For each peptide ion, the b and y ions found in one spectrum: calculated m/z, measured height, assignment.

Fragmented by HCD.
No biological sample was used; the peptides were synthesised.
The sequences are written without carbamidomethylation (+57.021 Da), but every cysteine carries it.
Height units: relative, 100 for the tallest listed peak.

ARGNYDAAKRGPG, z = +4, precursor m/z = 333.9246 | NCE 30
[173.092,10] y(2)
[228.146,16] b(2)
[230.114,4] y(3)
[257.658,16] y(5) 2+
[285.167,15] b(3)
[293.177,75] y(6) 2+
[328.696,100] y(7) 2+
[386.209,91] y(8) 2+
[386.215,91] y(4)
[399.210,58] b(4)
[467.741,5] y(9) 2+
[514.310,57] y(5)
[562.273,8] b(5)
[585.347,50] y(6)
[656.384,13] y(7)
[677.300,3] b(6)
[771.411,8] y(8)

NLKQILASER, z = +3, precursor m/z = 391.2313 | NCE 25
[175.119,8] y(1)
[196.100,1] y(3) 2+
[228.134,4] b(2)
[231.619,2] y(4) 2+
[242.648,1] b(4) 2+
[288.161,2] y(5) 2+
[299.190,1] b(5) 2+
[304.162,3] y(2)
[344.703,1] y(6) 2+
[355.732,1] b(6) 2+
[356.229,5] b(3)
[391.194,42] y(3)
[462.231,100] y(4)
[472.780,4] y(8) 2+
[484.288,21] b(4)
[529.322,1] y(9) 2+
[575.315,17] y(5)
[597.372,36] b(5)
[688.399,2] y(6)
[710.456,2] b(6)
[781.493,1] b(7)
[816.457,2] y(7)

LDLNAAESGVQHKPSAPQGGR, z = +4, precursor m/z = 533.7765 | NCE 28
[175.119,19] y(1)
[229.118,81] b(2)
[257.640,35] y(5) 2+
[289.162,11] y(3)
[342.202,14] b(3)
[385.201,13] y(8) 2+
[417.220,10] y(4)
[449.249,15] y(9) 2+
[456.245,10] b(4)
[469.248,27] y(14) 3+
[512.262,18] y(15) 3+
[514.273,34] y(5)
[535.941,70] y(16) 3+
[559.620,84] y(17) 3+
[585.310,19] y(6)
[597.635,88] y(18) 3+
[634.322,12] b(19) 3+
[635.329,86] y(19) 3+
[672.342,15] y(7)
[673.672,77] y(20) 3+
[703.368,61] y(14) 2+
[767.890,70] y(15) 2+
[769.395,43] y(8)
[803.408,100] y(16) 2+
[838.927,39] y(17) 2+
[895.948,29] y(18) 2+

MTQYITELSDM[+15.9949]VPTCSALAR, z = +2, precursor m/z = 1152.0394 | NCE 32
[175.119,12] y(1)
[246.156,12] y(2)
[361.154,16] b(3)
[524.217,18] b(4)
[867.392,9] b(7)
[875.440,100] y(8)
[974.509,15] y(9)
[980.476,12] b(8)
[1236.571,10] y(11)
[1323.603,38] y(12)
[1436.687,19] y(13)
[1565.730,12] y(14)
[1666.777,24] y(15)

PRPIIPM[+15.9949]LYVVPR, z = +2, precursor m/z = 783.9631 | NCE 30
[175.119,17] y(1)
[254.161,100] b(2)
[272.172,15] y(2)
[549.312,5] b(9) 2+
[577.382,3] b(5)
[990.544,8] y(8)
[1295.754,4] b(11)
[1313.765,34] y(11)

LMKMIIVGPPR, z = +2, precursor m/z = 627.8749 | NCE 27
[175.119,24] y(1)
[245.132,7] b(2)
[272.172,39] y(2)
[369.224,36] y(3)
[373.227,22] b(3)
[426.246,58] y(4)
[504.267,39] b(4)
[505.813,100] y(9) 2+
[525.314,44] y(5)
[571.333,81] y(10) 2+
[617.351,14] b(5)
[638.398,72] y(6)
[730.435,8] b(6)
[751.482,93] y(7)
[829.504,11] b(7)
[882.523,96] y(8)
[886.525,10] b(8)
[1010.618,40] y(9)

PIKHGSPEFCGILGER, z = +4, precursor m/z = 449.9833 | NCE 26
[175.119,12] y(1)
[211.144,2] b(2)
[237.637,12] y(4) 2+
[294.179,1] y(5) 2+
[361.183,57] y(3)
[404.194,1] b(11) 3+
[423.727,18] b(8) 2+
[474.267,100] y(4)
[497.261,16] b(9) 2+
[567.291,2] y(15) 3+
[577.277,8] b(10) 2+
[587.351,6] y(5)
[605.787,68] b(11) 2+
[644.373,17] y(6)
[662.329,13] b(12) 2+
[747.382,4] b(14) 2+
[804.403,1] y(7)
[846.447,3] b(8)
[993.515,1] b(9)
[1210.567,3] b(11)

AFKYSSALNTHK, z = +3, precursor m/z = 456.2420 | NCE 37
[147.113,25] y(1)
[219.113,15] b(2)
[250.135,2] y(4) 2+
[284.172,100] y(2)
[306.677,8] y(5) 2+
[342.195,4] y(6) 2+
[347.208,7] b(3)
[385.219,53] y(3)
[385.711,3] y(7) 2+
[499.262,94] y(4)
[510.271,19] b(4)
[574.807,6] y(10) 2+
[597.303,13] b(5)
[612.346,54] y(5)
[683.383,26] y(6)
[684.335,19] b(6)
[755.372,15] b(7)
[770.416,24] y(7)
[857.448,38] y(8)
[1020.511,21] y(9)

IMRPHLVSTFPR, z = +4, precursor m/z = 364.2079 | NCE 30
[136.589,5] y(2) 2+
[175.119,40] y(1)
[201.120,1] b(3) 2+
[210.124,1] y(3) 2+
[245.132,1] b(2)
[272.172,100] y(2)
[318.176,30] b(5) 2+
[374.718,38] b(6) 2+
[401.233,4] b(3)
[419.240,7] y(3)
[424.252,15] b(7) 2+
[467.768,8] b(8) 2+
[518.292,1] b(9) 2+
[520.288,1] y(4)
[635.345,50] b(5)
[748.429,12] b(6)
[847.497,3] b(7)

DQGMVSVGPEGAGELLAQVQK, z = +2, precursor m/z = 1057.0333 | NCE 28
[147.113,5] y(1)
[244.093,16] b(2)
[275.171,13] y(2)
[301.114,66] b(3)
[374.240,18] y(3)
[432.155,64] b(4)
[502.298,21] y(4)
[531.223,38] b(5)
[573.336,36] y(5)
[618.255,21] b(6)
[670.364,6] y(13) 2+
[686.420,20] y(6)
[698.875,15] y(14) 2+
[717.324,14] b(7)
[748.409,6] y(15) 2+
[774.345,12] b(8)
[791.925,7] y(16) 2+
[799.504,14] y(7)
[841.460,9] y(17) 2+
[906.980,2] y(18) 2+
[928.546,4] y(8)
[935.491,6] y(19) 2+
[985.568,29] y(9)
[999.520,2] y(20) 2+
[1000.440,2] b(10)
[1113.626,23] y(11)
[1128.499,4] b(12)
[1242.669,2] y(12)
[1339.722,40] y(13)
[1396.743,100] y(14)
[1427.647,2] b(15)
[1495.812,9] y(15)
[1582.844,9] y(16)